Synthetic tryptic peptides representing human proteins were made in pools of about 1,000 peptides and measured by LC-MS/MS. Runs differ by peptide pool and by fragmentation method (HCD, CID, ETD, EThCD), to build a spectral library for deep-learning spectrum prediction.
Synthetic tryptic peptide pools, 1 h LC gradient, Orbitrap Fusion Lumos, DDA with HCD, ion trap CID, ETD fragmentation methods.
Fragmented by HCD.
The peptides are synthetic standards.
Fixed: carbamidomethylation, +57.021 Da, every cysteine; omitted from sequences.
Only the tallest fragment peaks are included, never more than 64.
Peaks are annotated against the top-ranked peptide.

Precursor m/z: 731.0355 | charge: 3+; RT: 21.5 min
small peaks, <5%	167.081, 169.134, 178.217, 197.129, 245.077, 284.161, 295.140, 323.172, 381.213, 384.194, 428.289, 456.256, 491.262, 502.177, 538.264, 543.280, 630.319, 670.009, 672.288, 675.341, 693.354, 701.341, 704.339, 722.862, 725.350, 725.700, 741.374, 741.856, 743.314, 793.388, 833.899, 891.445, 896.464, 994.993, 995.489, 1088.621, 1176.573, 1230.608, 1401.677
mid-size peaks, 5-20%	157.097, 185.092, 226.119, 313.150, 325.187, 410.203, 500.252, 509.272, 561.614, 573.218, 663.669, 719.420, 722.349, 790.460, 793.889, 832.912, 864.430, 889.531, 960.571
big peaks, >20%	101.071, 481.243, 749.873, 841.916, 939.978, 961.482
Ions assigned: 1401.677 is y13; 701.341 is y13 2+; 749.873 is y14 2+; 793.388 is y15 2+; 841.916 is y16 2+; 891.445 is y17 2+; 939.978 is y18 2+; 185.092 is b2; 313.150 is b3; 410.203 is b4; 509.272 is b5; 693.354 is b7; 994.993 is b19 2+; 832.912 is y16-H2O 2+; 995.489 is y19-NH3 2+; 167.081 is b2-H2O; 295.140 is b3-H2O; 491.262 is b5-H2O; 675.341 is b7-H2O; 157.097 is a2; 169.134 is internal PV-CO; 197.129 is internal PV; 226.119 is internal PQ; 284.161 is internal VPS; 323.172 is internal PQP; 325.187 is internal QPV; 381.213 is internal PVPS; 538.264 is internal PQSQP; 101.071 is immonium Q; 793.889 is y15 2+ isotope
Best hit: SPQPVPSPRPQSQPPHSSPSP, probability 0.90
Modified residues: none | Calculated mass: 2190.0818 Da | Matched intensity: 61% | Cleavages seen: 8 of 20 | Precursor neutral mass: 2190.085 Da | Specificity: one end was not made by the enzyme